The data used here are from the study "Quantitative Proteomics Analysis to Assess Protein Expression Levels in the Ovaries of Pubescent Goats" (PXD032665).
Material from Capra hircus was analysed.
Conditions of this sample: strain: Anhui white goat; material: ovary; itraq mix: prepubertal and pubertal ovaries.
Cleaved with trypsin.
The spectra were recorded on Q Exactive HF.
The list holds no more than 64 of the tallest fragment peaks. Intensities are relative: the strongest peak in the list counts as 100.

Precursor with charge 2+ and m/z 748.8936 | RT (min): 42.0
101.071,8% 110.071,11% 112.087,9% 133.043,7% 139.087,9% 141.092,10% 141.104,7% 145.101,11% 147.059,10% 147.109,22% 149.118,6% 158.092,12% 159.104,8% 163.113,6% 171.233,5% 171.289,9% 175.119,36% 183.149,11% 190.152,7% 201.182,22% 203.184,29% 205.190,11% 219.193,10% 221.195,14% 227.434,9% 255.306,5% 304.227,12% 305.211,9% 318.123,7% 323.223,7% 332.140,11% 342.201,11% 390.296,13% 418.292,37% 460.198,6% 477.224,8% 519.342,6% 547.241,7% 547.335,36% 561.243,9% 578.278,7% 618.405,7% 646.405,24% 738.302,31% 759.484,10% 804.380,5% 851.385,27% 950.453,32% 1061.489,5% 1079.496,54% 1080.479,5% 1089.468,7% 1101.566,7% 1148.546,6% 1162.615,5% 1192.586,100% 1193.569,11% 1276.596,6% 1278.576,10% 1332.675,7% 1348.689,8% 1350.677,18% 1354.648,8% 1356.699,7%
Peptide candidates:
  [iTRAQ8plex]-LEVLC[Carbamidomethyl]TQC[Propionamide]R (moderate)
Measured neutral mass: 1495.773 Da
Fragment matches: Q immonium at 101.071, R-NH3 immonium at 112.087, C(cam) immonium at 133.043, y1-NH3 at 158.092, y1 at 175.119, cleaved tag at 305.211, y2-NH3 at 332.140, int(EVL) at 342.201, a1 at 390.296, b1 at 418.292, y3-NH3 at 460.198, y3 at 477.224, a2 at 519.342, b2 at 547.335, y4-NH3 at 561.243, y4 at 578.278, a3 at 618.405, b3 at 646.405, y5 at 738.302, b4 at 759.484, y6 at 851.385, y7 at 950.453, y8-H2O at 1061.489, y8 at 1079.496